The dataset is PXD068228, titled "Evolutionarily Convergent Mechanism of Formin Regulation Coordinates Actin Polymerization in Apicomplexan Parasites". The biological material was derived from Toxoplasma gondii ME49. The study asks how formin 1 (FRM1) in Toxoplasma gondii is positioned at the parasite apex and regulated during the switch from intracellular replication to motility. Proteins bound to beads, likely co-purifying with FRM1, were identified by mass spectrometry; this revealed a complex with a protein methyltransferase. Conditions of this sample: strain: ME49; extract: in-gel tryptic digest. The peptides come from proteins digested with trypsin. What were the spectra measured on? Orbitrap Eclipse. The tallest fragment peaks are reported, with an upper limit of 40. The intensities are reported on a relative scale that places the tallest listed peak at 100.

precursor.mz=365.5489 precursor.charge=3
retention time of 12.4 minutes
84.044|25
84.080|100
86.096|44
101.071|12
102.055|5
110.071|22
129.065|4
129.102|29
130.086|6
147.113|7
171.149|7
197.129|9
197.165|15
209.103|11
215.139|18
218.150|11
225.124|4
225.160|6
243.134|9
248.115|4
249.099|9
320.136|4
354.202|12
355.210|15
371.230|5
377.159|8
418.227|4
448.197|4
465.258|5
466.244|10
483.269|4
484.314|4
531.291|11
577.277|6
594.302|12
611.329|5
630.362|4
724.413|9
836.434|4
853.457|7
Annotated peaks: 147.11 y1 | 218.15 y2 | 355.21 y3 | 483.27 y4 | 611.33 y5 | 724.41 y6 | 853.46 y7 | 371.23 b3 | 484.31 b4 | 129.10 y1-H2O | 130.09 y1-NH3 | 465.26 y4-H2O | 466.24 y4-NH3 | 594.30 y5-NH3 | 836.43 y7-NH3 | 418.23 y7-H2O^2 | 225.16 b2-NH3 | 354.20 b3-NH3 | 84.04 immonium E-H2O | 84.08 immonium K-NH3 | 86.10 immonium L/I | 101.07 immonium Q | 102.06 immonium E | 110.07 immonium H
Candidate: KIELQQHAK - very high, 99%
Modified residues: none
Molecular formula: C48H83N15O14
Mass error: +0.4 ppm
Share of listed intensity explained: 74%
Cleavages seen: 7 of 8
Neutral mass: 1093.625 Da
Stretches of unproven order: K1-I2